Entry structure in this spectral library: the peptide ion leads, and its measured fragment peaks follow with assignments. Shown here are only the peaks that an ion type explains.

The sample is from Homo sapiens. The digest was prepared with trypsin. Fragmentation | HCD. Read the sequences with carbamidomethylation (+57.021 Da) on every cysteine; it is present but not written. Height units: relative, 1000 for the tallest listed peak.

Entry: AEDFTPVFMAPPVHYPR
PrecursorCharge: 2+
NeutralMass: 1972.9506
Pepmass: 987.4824
x: [169.13,173.09,175.12,197.13,201.09,245.08,249.12,272.17,298.18,316.11,344.20,346.14,364.15,435.19,435.24,463.18,475.23,536.24,564.23,572.29,705.87,760.35,768.41,848.44,865.47,889.40,900.42,936.50,1067.55,1214.61,1313.69,1410.74,1511.77]
relInt: [106,50,96,137,88,28,56,147,29,208,109,63,68,73,58,62,79,56,107,74,215,54,69,29,1000,30,123,321,262,377,57,869,65]
annotation: ["internal-PV-CO","a2","y1","internal-PV","b2","internal-ED","internal-FT","y2","internal-TPV","b3","internal-PVF","internal-DFT-H2O","internal-DFT","a4","y3","b4","internal-PVFM","a5","b5","y4","y12^2","b7","y6","y7-NH3","y7","b8-H2O","b16^2","y8","y9","y10","y11","y12","y13"]
Reliability: very strong, 99%

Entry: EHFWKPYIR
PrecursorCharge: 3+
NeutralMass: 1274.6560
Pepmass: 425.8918
x: [110.07,120.08,136.08,159.09,175.12,233.13,239.11,249.10,261.13,267.11,274.67,288.21,396.17,414.18,451.27,548.32,676.42]
relInt: [97,152,54,38,96,42,42,403,57,248,93,53,236,150,194,1000,175]
annotation: ["imm H","imm F","imm Y","imm W","y1","internal-PY-CO","a2","b2-H2O","internal-PY","b2","y4^2","y2","b3-H2O","b3","y3","y4","y5"]
Reliability: very strong, 99%